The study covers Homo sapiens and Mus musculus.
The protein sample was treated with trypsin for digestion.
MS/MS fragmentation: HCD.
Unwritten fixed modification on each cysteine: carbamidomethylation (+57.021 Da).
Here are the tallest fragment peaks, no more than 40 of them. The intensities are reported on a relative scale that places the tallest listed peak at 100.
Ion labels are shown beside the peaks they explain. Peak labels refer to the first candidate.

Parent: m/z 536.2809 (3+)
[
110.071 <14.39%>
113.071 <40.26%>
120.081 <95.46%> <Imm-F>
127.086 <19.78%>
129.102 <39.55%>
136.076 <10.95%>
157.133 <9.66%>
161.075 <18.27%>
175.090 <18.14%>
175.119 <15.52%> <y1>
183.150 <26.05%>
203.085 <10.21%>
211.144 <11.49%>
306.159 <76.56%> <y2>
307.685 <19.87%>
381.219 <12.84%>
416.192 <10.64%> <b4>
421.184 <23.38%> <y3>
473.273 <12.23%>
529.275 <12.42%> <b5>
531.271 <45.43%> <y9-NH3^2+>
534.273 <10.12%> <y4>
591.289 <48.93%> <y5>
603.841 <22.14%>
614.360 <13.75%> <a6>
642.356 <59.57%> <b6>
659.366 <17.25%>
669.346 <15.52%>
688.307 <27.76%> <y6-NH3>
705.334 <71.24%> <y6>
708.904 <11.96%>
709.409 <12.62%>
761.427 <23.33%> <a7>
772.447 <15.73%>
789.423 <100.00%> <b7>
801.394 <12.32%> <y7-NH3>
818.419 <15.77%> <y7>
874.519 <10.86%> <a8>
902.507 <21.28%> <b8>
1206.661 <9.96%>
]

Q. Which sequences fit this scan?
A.
* SGDRILFLNGLDMR [99%]

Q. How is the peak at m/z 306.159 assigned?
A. mz=306.159; ion=y2; description=the last 2 residues (MR), charge 1+